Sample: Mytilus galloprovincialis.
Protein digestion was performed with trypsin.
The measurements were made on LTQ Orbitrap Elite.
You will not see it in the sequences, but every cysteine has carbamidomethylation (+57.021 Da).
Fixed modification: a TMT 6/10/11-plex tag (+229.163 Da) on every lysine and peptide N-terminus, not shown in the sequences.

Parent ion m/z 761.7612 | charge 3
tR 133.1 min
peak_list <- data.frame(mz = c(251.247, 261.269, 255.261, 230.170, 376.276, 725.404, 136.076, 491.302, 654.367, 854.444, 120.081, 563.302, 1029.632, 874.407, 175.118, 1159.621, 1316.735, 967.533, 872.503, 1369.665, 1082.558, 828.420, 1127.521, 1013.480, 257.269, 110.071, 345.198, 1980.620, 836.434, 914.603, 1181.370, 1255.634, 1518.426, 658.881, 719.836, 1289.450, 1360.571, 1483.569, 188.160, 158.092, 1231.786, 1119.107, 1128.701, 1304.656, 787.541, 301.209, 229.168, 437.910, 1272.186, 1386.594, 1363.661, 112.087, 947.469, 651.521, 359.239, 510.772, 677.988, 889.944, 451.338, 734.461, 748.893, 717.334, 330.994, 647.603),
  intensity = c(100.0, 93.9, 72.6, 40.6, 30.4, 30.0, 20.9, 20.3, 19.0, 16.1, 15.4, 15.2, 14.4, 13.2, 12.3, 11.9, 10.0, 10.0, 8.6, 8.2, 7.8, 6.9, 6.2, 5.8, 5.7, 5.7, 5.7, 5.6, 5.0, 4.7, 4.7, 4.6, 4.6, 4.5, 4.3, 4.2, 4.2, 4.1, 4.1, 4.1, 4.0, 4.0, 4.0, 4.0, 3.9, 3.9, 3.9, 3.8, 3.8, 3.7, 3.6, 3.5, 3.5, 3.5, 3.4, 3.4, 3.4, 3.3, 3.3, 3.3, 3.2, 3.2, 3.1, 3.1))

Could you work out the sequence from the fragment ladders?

In neutral form, the 3+ precursor at m/z 761.7612 has a mass of 2282.262 Da.

y ladder, starting at 19.018 for water plus a proton, read from the C-terminus:
y1 376.276: +357.258 = K(+229.16)
y2 491.302: +115.026 = D
y3 654.367: +163.065 = Y
y4 725.404: +71.037 = A
y5 854.444: +129.040 = E
y6 967.533: +113.089 = L/I
y7 1082.558: +115.025 = D
y? 1369.665: +287.107 = possibly T + W (order not shown)
Delta (MH+ - last y): 913.60 = residues left unassigned

Here is the b series, read from the N-terminus and starting from a proton (1.007):
b1 345.198: +344.191 = D with the terminal +229.16
b? 914.603: +569.405 = residues left unassigned
b? 1029.632: +115.029 = D
b? 1316.735: +287.103 = residues left unassigned

Between the cleavages of b 1029.632 and y 1082.558, by the precursor mass: 172.09 = possibly A + T (order not shown)

Sequence with mass gaps: D[gap 569.405]D[gap 172.09]DLEAYDK. I and L are not distinguished.

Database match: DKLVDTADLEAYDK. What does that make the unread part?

569.405: K(tmt)LV, 569.410 by calculation
172.09: TA, 172.085 by calculation
Whole peptide: calculated 2282.261 Da, measured 2282.262.

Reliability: almost certain
Labelled peaks:
* 136.076 = imm. Y
* 230.170 = tag ion
* 345.198 = b1+
* 376.276 = y1+
* 491.302 = y2+
* 654.367 = y3+
* 658.881 = b8++
* 725.404 = y4+
* 787.541 = a3+
* 836.434 = y5-H2O+
* 854.444 = y5+
* 914.603 = b4+
* 967.533 = y6+
* 1029.632 = b5+
* 1082.558 = y7+
* 1316.735 = b8+
* 1369.665 = y10+